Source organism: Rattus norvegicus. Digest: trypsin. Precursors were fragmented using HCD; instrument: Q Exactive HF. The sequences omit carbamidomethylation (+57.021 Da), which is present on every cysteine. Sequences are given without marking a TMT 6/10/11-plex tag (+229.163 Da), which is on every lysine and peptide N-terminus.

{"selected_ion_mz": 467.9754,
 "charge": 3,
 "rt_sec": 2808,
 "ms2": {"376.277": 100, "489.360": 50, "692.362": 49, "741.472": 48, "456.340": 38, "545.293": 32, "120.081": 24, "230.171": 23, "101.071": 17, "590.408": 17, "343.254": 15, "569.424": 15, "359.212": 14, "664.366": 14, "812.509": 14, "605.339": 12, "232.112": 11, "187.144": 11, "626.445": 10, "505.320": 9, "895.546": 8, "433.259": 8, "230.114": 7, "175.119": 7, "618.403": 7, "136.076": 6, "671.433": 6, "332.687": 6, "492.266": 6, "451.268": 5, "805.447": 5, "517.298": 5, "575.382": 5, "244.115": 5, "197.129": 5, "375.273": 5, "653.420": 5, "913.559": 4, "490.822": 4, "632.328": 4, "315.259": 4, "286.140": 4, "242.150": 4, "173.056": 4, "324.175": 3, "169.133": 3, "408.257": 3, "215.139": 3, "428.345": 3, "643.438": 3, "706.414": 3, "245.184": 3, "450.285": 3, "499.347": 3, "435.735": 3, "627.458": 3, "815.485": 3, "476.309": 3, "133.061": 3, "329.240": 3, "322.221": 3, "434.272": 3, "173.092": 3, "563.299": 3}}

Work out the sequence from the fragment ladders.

From precursor m/z 467.9754 and charge 3+, the neutral mass comes to 1400.904 Da.

The y series is read from the C-terminus and starts from water plus a proton (19.018):
y1 376.277: +357.259 = K(+229.16)
y2 489.360: +113.083 = L/I
y3 618.403: +129.043 = E
Going from the last y ion to the whole peptide (MH+): 783.51 = residues left unassigned

b ions: N-terminus first, starting mass one proton (1.007):
b1 343.254: +342.247 = L/I with the terminal +229.16
b2 456.340: +113.086 = L/I
b3 569.424: +113.084 = L/I
b(n) 913.559: +344.135 = residues left unassigned
Last b ion to MH+ minus water: 470.34 = a gap that fits K(+229.16) + L/I (order open)

Across the two ladders, b 569.424 to the complement of y 618.403: 215.09 = a gap that fits N + T, or Q + S (order open)

Combined: LLL[215.09]ELK. These steps give only the mass of each gap. Mass does not tell L from I, so L stands for either.

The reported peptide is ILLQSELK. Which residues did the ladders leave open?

215.09 Da is QS, whose residues add up to 215.091.
The peptide's calculated mass is 1400.901 Da.

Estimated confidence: 98%
Interpreted peaks: 101.071 is immonium Q | 230.171 is intact tag | 245.184 is y2 2+ | 315.259 is a1 | 343.254 is b1 | 376.277 is y1 | 428.345 is a2 | 456.340 is b2 | 489.360 is y2 | 569.424 is b3 | 618.403 is y3 | 815.485 is y5-H2O | 895.546 is b6-H2O | 913.559 is b6